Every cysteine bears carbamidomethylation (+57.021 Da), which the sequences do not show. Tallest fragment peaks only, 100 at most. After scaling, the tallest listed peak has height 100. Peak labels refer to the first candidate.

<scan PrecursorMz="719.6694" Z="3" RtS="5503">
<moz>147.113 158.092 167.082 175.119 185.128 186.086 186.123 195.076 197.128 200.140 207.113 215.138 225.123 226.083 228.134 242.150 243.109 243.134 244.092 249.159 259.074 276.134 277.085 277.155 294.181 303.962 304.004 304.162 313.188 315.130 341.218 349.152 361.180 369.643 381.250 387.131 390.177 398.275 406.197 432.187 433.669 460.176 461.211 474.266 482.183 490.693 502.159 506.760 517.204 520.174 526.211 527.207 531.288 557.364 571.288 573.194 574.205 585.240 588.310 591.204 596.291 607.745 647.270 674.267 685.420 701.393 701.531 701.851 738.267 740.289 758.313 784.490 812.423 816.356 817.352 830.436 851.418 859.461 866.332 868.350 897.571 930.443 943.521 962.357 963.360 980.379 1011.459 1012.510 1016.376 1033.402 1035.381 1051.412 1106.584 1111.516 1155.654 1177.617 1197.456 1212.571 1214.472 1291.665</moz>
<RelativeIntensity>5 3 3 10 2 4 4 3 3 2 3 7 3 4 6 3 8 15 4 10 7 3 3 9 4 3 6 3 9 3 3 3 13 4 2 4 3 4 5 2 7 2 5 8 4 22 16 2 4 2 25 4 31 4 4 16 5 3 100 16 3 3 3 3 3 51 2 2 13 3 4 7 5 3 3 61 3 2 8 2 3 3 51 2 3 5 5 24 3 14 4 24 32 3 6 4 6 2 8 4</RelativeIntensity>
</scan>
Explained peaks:
* 175.12 = y1
* 304.16 = y2
* 361.18 = y3
* 474.27 = y4
* 531.29 = y5
* 588.31 = y6
* 701.39 = y7
* 830.44 = y8
* 943.52 = y9
* 1106.58 = y10
* 1177.62 = y11
* 1291.67 = y12
* 277.09 = b2
* 520.17 = b4
* 591.20 = b5
* 738.27 = b6
* 866.33 = b7
* 980.38 = b8
* 1051.41 = b9
* 1214.47 = b10
* 158.09 = y1-NH3
* 571.29 = y6-NH3
* 812.42 = y8-H2O
* 701.85 = y13-NH3++
* 259.07 = b2-H2O
* 387.13 = b3-H2O
* 502.16 = b4-H2O
* 527.21 = b5-CH4SO
* 573.19 = b5-H2O
* 962.36 = b8-H2O
* 963.36 = b8-NH3
* 1033.40 = b9-H2O
* 1197.46 = b10-NH3
* 186.09 = internal NA
* 215.14 = internal LE-CO
* 225.12 = internal LE-H2O
* 228.13 = internal LGG
* 243.11 = internal QN
* 243.13 = internal LE
* 244.09 = internal QD
* 249.16 = internal YL-CO
* 276.13 = internal FQ
* 277.16 = internal YL
* 315.13 = internal QDA
* 341.22 = internal LGGL
* 349.15 = internal NAY
* 390.18 = internal FQN
* 406.20 = internal YLE
* 461.21 = internal AFQN
Proposed peptide: EM(ox)QDAFQNAYLELGGLGER (confidence 99%)
Error: +0.9 ppm; Backbone bonds with an ion: 16 of 18; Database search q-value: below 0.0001; Organism: Bos taurus

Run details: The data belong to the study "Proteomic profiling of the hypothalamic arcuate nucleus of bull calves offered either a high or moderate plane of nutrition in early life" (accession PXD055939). The sample comes from Bos taurus. Conditions of this sample: material: hypothalamic arcuate nucleus. The peptides come from proteins digested with trypsin. Run on Q Exactive HF, fragmented with HCD.